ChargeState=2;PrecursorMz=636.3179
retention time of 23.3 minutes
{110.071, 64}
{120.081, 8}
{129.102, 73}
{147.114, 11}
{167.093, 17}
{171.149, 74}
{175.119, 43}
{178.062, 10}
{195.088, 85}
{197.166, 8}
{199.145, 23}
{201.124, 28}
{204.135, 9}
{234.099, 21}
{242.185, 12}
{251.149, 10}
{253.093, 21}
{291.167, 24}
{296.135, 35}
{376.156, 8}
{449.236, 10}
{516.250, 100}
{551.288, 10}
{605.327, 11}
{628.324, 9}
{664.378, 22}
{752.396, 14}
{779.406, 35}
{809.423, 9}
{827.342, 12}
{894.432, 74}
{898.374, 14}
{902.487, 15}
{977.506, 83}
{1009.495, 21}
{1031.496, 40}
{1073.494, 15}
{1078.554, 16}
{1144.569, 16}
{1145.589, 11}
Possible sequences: {"VVSSM[+15.9949]FNTVSGK": "99%"}
Modifications: oxidation on M5 | Calculated mass: 1270.6227 Da | Mass error: -1.2 ppm | Measured neutral mass: 1270.621 Da
Ion assignments:
  147.114 y1
  204.135 y2
  291.167 y3
  605.327 y6
  752.396 y7
  1073.494 y10
  199.145 b2
  129.102 y1-H2O
  1009.495 y10-CH4SO
  171.149 a2
  120.081 immonium F

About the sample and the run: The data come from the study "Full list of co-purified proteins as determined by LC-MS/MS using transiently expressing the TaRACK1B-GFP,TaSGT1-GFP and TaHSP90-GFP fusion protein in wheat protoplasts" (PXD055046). Sample organism: Triticum aestivum. The sample: material: protoplasts; genotype: transient expression of TaSGT1-GFP; treatment: bait TaSGT1-GFP; time: 16 h after transfection; extract: immunoprecipitation eluate. Peptides were produced with trypsin as the protease. Fragmentation type: HCD.